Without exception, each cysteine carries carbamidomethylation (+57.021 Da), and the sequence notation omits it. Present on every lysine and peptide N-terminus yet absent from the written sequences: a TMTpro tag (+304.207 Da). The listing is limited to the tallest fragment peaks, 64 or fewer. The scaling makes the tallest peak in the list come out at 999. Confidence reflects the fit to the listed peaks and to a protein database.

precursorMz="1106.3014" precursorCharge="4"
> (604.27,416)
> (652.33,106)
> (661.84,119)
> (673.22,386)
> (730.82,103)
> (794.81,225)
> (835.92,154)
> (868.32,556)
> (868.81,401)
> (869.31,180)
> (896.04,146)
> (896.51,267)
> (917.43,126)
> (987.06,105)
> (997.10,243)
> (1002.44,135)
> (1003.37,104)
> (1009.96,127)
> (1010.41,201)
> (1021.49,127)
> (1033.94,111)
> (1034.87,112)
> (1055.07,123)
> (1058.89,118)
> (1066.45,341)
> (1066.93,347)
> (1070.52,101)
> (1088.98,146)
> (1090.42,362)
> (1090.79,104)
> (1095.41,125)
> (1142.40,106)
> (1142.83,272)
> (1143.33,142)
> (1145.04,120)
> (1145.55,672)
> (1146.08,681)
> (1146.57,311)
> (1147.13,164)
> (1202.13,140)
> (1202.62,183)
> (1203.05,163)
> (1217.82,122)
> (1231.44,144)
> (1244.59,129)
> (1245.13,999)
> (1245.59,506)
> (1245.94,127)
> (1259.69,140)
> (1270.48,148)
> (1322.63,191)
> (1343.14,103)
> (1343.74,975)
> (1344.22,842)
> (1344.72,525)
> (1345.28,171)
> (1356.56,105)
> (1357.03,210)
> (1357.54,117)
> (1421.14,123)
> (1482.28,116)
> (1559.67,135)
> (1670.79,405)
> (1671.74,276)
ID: SHCLAEVEN[+0.9840]DEM[+15.9949]PADLPSLAADYVESKDVCK
Match confidence: 0.70
Competing matches: n/a
Explained peaks: {"y12 2+": 997.10, "y15 2+ +PSL": 1146.08, "y16 2+ +L": 1202.13, "y17 2+ +D": 1259.69, "y19 2+ +PA": 1343.74, "y28 3+": 1245.59, "b6": 1002.44, "b10 2+": 730.82, "b13 2+ +EM[+15.9949]P": 917.43, "b15 2+ +AD": 1010.41, "b16 2+ +L": 1066.93, "b9 2+ or y6 2+": 673.22, "b12 2+ or y9 2+": 868.81, "b6 isotope": 1003.37}

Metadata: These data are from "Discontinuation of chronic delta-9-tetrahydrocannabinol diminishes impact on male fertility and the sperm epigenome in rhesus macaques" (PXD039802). The biological material was derived from Macaca mulatta. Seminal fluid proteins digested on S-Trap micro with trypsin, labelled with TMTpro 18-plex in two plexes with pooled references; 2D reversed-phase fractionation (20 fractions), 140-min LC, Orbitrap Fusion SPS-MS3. Sample conditions: run type: fraction series; material: seminal fluid; mixed conditions: pre-THC, moderate THC, heavy THC and post-discontinuation samples plus pooled reference. The peptides come from proteins digested with trypsin. MS used: Orbitrap Fusion. MS2 resolution: low (0.5 m/z tolerance).